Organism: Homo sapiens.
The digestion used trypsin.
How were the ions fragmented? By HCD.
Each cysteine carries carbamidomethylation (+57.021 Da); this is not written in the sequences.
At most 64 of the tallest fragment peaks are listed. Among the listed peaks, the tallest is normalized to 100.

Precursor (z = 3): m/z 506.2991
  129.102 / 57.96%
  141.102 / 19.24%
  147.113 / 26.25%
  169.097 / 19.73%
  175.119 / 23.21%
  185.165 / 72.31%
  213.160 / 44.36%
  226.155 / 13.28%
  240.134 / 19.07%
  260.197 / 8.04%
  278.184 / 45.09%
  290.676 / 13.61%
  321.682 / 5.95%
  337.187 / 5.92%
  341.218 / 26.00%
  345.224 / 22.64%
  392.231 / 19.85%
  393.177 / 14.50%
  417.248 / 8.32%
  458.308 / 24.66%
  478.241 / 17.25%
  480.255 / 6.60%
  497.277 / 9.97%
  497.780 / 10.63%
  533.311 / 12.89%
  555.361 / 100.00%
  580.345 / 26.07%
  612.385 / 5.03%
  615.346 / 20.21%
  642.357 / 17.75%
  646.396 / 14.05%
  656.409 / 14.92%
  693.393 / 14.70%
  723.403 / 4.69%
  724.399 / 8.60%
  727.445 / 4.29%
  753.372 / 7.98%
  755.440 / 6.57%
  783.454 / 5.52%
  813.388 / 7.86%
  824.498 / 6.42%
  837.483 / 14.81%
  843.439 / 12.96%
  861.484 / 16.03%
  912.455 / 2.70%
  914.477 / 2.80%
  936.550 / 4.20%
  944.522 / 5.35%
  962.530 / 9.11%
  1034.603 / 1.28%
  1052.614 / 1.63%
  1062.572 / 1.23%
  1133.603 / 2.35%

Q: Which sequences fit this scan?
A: [-17.0265]-QKPKVEPATPLAVR - 0.99

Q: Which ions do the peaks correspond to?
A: 169.10 = b3++; 175.12 = y1; 240.13 = b2; 278.18 = y5++; 337.19 = b3; 345.22 = y3; 458.31 = y4; 555.36 = y5; 656.41 = y6; 693.39 = b6; 727.45 = y7; 824.50 = y8; 861.48 = b8; 944.52 = b9-H2O; 962.53 = b9; 1034.60 = y10-H2O; 1052.61 = y10

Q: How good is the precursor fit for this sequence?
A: Calculation gives m/z 506.2997, hence an error of -1.2 ppm.

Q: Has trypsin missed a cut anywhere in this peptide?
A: The chain stayed uncut after K4, which makes 1.

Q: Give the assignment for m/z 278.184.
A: The peak at m/z 278.184 is y5++: the last 5 residues (PLAVR), charge 2+.

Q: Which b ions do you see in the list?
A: b2, b3, b6, b8 and b9.